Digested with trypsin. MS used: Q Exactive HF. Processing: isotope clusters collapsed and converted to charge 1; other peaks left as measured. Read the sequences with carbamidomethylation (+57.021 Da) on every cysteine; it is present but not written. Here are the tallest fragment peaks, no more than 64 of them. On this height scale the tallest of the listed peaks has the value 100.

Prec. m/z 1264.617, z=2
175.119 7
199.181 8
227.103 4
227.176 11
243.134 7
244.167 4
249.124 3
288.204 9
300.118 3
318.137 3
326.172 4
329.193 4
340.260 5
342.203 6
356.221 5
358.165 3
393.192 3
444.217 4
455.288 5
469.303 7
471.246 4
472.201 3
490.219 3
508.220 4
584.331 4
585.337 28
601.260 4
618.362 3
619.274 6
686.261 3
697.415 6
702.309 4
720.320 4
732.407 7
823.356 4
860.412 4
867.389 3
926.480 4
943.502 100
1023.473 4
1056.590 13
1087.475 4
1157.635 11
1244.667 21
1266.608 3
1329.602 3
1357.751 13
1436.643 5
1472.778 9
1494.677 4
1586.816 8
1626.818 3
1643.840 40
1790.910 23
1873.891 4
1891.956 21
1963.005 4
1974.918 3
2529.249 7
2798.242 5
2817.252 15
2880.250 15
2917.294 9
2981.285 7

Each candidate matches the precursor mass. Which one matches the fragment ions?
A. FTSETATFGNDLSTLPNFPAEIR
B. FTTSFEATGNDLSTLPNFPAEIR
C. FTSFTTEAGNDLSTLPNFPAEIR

Answer: A, FTSETATFGNDLSTLPNFPAEIR. Per candidate, the matched b and y ions number 16 for A, 13 for B and 13 for C.

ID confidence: 0.99
Identified fragments: 175.119: y1, 288.204: y2, 585.337: y5, 732.407: y6, 943.502: y8, 1056.590: y9, 1157.635: y10, 1244.667: y11, 1357.751: y12, 1472.778: y13, 1586.816: y14, 1643.840: y15, 1790.910: y16, 1891.956: y17, 1963.005: y18, 249.124: b2, 926.480: y8-NH3, 1626.818: y15-NH3, 619.274: b6-H2O, 720.320: b7-H2O, 867.389: b8-H2O, 243.134: int(EI)